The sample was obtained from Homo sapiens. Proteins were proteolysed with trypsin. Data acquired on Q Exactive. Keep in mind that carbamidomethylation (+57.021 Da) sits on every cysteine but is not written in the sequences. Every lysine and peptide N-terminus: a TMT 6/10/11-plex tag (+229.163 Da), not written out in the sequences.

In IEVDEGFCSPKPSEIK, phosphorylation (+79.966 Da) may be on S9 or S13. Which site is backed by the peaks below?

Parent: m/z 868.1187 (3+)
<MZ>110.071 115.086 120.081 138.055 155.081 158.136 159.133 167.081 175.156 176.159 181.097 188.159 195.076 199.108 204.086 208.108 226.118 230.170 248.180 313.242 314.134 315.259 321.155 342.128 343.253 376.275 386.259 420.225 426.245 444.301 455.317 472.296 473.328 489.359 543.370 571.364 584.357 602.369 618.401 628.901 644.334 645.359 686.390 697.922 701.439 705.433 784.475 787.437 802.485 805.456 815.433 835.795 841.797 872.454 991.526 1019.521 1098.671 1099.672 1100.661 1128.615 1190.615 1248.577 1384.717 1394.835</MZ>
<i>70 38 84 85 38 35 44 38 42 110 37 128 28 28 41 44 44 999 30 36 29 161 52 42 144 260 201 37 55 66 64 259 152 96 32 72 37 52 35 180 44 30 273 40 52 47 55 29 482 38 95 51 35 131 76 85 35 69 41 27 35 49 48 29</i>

y7²⁺ at 628.901, y4 at 705.433 and y5 at 802.485 will fit S9 but will not fit S13. The site turns out to be S9: IEVDEGFCS[Phospho]PKPSEIK.

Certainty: very strong
Assigned peaks:
230.170: cleaved tag
802.485: y5
686.390: b4
376.275: y1
472.296: b2
628.901: y7²⁺
315.259: a1
343.253: b1
872.454: b6
489.359: y2
815.433: b5
1019.521: b7
120.081: immonium F
991.526: a7
571.364: b3
444.301: a2
455.317: int. PK
784.475: y5-H2O
1248.577: b9-H3PO4
705.433: y4
618.401: y3
543.370: a3
787.437: a5
314.134: int. PSE